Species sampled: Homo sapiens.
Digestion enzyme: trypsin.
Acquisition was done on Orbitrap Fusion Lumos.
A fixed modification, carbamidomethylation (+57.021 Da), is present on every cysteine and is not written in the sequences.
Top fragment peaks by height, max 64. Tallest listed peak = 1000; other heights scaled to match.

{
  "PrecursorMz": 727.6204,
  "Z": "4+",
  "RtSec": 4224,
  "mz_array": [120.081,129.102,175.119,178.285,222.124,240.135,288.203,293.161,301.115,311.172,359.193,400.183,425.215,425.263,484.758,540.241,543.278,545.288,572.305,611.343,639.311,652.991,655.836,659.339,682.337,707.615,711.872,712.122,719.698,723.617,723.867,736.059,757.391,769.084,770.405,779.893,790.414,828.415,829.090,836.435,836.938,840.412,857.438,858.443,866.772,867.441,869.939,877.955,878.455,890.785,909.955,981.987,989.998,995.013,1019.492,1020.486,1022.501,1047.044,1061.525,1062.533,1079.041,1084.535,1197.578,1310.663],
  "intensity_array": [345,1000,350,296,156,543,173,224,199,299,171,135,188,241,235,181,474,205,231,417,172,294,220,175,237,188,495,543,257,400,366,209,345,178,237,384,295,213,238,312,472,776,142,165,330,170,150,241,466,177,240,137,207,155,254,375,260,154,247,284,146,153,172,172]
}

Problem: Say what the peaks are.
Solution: 120.081 = Imm-F | 175.119 = y1 | 222.124 = b2-H2O | 240.135 = b2 | 288.203 = y2 | 293.161 = b3-H2O | 301.115 = AND internal | 311.172 = b3 | 400.183 = ANDV internal | 425.215 = b4 | 425.263 = y3 | 484.758 = y7++ | 540.241 = b5 | 545.288 = b10++ | 611.343 = y4 | 639.311 = b6 | 655.836 = y10++ | 779.893 = y12++ | 828.415 = b21+++ | 836.435 = y13++ | 836.938 = y13++ 13C | 840.412 = y6 | 877.955 = y14-CH4SO++ | 878.455 = y14-CH4SO++ 13C | 909.955 = y14++ | 1197.578 = y9 | 1310.663 = y10

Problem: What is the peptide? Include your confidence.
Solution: (pyro)-QKANDVLLSHM(ox)ITFLNDKNDWHLR
Probability correct: 0.99